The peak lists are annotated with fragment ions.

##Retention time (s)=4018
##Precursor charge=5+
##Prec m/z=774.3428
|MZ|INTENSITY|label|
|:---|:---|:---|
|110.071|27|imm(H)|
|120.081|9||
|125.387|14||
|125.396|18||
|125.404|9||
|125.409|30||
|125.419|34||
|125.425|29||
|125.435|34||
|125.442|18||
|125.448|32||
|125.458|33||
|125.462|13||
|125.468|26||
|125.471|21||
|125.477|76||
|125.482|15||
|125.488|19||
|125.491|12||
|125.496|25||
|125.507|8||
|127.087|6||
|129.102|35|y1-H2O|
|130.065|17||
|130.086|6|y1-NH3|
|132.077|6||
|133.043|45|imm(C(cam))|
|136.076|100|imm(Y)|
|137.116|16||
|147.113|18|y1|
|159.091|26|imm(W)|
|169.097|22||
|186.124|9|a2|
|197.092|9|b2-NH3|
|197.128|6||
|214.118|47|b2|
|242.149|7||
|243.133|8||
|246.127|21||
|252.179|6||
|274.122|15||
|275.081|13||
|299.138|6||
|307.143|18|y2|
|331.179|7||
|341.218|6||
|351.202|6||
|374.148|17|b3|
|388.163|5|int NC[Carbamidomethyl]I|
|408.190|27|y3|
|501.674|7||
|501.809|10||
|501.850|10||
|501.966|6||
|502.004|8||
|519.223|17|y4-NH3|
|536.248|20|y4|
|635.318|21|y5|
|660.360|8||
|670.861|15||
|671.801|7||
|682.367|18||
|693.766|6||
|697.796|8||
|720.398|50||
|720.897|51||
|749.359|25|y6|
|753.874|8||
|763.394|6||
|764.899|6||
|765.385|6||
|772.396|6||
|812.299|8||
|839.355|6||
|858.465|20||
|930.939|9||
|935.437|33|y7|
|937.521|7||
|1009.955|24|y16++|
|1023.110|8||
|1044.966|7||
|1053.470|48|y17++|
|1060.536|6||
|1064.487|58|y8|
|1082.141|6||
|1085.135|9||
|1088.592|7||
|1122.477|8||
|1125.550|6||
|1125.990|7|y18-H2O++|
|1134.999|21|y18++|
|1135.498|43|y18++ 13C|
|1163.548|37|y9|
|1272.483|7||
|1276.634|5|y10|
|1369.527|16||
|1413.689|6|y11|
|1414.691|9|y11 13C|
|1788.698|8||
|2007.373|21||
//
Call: VNC[Carbamidomethyl]IQWHQDSGC[Carbamidomethyl]LYSC[Carbamidomethyl]SDDKHIVEWNVQTC[Carbamidomethyl]K isolated at M+1 [0.90]
Calculated monoisotopic mass: 3865.6705 Da; Protein match: WD repeat-containing protein 43 (WDR43, Q15061); Protein positions: 129-159; Measured neutral mass: 3866.678 Da (M+1 peak); Order not shown by the fragments: V1-N2, I4-L13, C16-K20

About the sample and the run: Biological source: Homo sapiens. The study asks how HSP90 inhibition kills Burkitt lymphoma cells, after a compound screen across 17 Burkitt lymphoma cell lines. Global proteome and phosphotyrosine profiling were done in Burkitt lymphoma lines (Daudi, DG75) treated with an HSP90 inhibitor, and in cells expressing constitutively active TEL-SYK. Sample conditions: material: Burkitt lymphoma cells; extract: whole proteome; method: Q Exactive LC-MS/MS. The protein sample was treated with trypsin for digestion. Fragment ions were generated by HCD.